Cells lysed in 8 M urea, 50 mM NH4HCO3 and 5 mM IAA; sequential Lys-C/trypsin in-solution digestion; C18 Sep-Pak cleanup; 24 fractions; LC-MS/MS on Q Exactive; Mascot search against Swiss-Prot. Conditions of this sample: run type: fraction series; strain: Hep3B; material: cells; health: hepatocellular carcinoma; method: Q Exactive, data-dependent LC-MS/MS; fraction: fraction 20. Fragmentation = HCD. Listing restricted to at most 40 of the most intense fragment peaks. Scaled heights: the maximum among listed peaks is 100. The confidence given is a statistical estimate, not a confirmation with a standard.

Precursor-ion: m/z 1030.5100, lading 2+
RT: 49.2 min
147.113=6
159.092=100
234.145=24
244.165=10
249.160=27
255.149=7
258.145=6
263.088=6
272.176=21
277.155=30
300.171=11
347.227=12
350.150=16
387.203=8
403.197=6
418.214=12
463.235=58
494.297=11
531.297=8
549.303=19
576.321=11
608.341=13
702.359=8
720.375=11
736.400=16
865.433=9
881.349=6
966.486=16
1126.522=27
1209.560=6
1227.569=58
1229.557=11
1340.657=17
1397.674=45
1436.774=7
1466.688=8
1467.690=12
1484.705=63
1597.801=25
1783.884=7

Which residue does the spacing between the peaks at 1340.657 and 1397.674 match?
Here the gap is 57.017, a match for glycine (G) with its residue mass of 57.021.

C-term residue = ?
That is lysine (K).

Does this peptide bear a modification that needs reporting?
Yes, record carbamidomethylation on C9.

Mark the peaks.
147.113 [y1], 159.092 [Imm-W], 234.145 [y2], 249.160 [a2], 258.145 [int(LSG)], 272.176 [int(WL-CO)], 277.155 [b2], 300.171 [int(WL)], 347.227 [y3], 350.150 [int(YW)], 387.203 [int(WLS)], 463.235 [b3], 494.297 [y4], 576.321 [b4], 608.341 [y5], 702.359 [b6-H2O], 720.375 [b6], 736.400 [y6], 865.433 [y7], 966.486 [y8], 1126.522 [y9], 1209.560 [y10-H2O], 1227.569 [y10], 1340.657 [y11], 1397.674 [y12], 1466.688 [y13-H2O], 1467.690 [y13-NH3], 1484.705 [y13], 1597.801 [y14], 1783.884 [y15]

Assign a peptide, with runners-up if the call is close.
LYWLSGLTC(+57.02)TEQNFISK
How sure: 99%
Other contenders: none found

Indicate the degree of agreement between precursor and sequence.
The deviation from the calculated m/z of 1030.5115 is -1.5 ppm.

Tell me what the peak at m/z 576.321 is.
Peak at m/z 576.321, assigned b4: the first 4 residues (LYWL), charge 1+.